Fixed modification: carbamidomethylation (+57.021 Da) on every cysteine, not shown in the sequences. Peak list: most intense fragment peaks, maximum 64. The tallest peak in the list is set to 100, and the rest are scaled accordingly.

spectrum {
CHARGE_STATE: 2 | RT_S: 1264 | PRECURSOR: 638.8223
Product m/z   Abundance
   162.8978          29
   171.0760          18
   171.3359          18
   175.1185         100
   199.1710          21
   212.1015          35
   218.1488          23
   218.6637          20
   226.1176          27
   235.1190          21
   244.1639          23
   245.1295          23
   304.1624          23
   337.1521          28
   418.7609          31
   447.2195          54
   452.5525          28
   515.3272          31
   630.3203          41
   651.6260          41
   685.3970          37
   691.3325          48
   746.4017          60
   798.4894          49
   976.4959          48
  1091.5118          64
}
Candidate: GKDTELTVEER, probability 99%
Modifications: none
Molecular formula: C52H89N15O22
Precursor error: -0.5 ppm
Backbone bonds with an ion: 5 of 10
Neutral mass: 1275.630 Da
Cleavage: one end was not made by the enzyme
Marked peaks:
175.1185 y1
304.1624 y2
630.3203 parent-NH3²⁺
746.4017 y6
976.4959 y8
1091.5118 y9

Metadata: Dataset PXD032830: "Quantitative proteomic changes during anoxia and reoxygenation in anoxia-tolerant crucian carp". Recorded for this sample: organism: Carassius carassius. Protease: trypsin. Instrument for these spectra: Q Exactive.